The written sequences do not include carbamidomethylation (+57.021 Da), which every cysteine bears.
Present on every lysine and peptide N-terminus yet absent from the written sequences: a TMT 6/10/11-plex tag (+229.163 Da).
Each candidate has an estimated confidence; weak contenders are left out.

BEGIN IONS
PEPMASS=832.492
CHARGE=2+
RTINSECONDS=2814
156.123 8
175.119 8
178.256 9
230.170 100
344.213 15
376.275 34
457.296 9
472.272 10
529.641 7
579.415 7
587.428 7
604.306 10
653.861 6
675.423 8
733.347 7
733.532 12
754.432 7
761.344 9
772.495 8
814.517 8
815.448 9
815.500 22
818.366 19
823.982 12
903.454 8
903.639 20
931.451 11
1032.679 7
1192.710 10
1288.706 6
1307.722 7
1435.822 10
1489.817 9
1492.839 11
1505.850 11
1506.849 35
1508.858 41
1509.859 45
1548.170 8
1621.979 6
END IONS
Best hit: NQCEGIKK 99%
PTMs: only the fixed ones
Formula: C63[13C]12H129N16[15N]3O20S
Matched intensity: 49%
Cleavages seen: 7 of 7
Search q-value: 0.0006
Precursor neutral mass: 1662.969 Da
Order not fixed by the main ion series: none
Fragment annotation: y1 at 376.275; y2 at 733.532; y4 at 903.639; y5 at 1032.679; y6 at 1192.710; b1 at 344.213; b2 at 472.272; b4 at 761.344; b5 at 818.366; b6 at 931.451; b7 at 1288.706; a3 at 604.306; a4 at 733.347; a6 at 903.454; precursor-NH3^2 at 823.982; cleaved tag at 230.170

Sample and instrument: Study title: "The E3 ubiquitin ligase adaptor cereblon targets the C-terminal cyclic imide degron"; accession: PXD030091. Species listed for the study: Homo sapiens and Bos taurus. The study maps C-terminal cyclic imide post-translational modifications in proteins and tests whether the E3 ligase adaptor cereblon recognises them as degrons. Proteomes of tissues (red blood cells, bovine lens) and human cell lines were profiled by TMT-labelled quantitative proteomics to see how cereblon regulates these modifications globally. Sample conditions: strain: MM.1S; material: cells. The protein sample was treated with trypsin for digestion. The measurements used Orbitrap Fusion Lumos as the mass spectrometer and HCD for fragmentation.